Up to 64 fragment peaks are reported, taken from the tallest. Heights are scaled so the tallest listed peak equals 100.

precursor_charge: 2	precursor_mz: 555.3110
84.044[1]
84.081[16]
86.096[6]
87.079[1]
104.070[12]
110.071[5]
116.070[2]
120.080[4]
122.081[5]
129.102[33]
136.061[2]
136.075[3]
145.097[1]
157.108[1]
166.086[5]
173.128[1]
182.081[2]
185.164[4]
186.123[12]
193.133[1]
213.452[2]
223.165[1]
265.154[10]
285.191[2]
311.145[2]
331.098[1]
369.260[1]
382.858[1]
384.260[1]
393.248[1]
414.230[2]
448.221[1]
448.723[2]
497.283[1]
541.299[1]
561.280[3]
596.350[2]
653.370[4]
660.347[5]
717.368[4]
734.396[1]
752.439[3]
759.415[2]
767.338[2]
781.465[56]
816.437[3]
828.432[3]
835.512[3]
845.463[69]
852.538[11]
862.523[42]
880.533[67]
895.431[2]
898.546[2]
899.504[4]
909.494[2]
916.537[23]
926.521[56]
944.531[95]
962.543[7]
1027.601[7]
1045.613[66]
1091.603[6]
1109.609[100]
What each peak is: {"immonium E-H2O": 84.044, "immonium K-NH3": 84.081, "immonium F": 120.080, "y1": 166.086, "y2": 265.154, "internal-VGK": 285.191, "internal-VGKV": 384.260, "y3": 393.248, "b3-H2O": 414.230, "b4-CH4SO": 497.283, "b4": 561.280, "b5-CH4SO": 596.350, "b6-CH4SO": 653.370, "b5": 660.347, "b6": 717.368, "b7-CH4SO": 781.465, "b7-NH3": 828.432, "b7": 845.463, "b8-CH4SO": 880.533, "a8": 916.537, "b8-H2O": 926.521, "b8": 944.531, "precursor": 1109.609}
Top hit: RM[Oxidation]KEVGKVF [99%]
Formula: C49H84N14O13S
Theoretical neutral mass: 1108.6063 Da
Precursor error: +1.0 ppm
Cleavages seen: 5 of 8
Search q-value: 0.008
Source protein: Cytosolic purine 5'-nucleotidase (NT5C2, P49902)
Location: 238-246
Protein's organism: Homo sapiens
Observed mass: 1108.607 Da
Residues whose order the peaks leave open: R1-E4

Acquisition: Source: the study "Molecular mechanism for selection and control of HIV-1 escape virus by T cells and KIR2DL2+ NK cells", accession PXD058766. The study covers Homo sapiens and Human immunodeficiency virus 1. Experimental condition: strain: CD4.221-C*12:02; material: B lymphoblastoid cells; treatment: HIV-1 NL4-3 infection; genotype: virus wild type; time: 3 days post infection; extract: HLA class I peptides (W6/32 immunoprecipitation); fraction: even fraction pool. The spectra come from peptides that were not subjected to protease digestion. Mass spectrometer used: Q Exactive HF.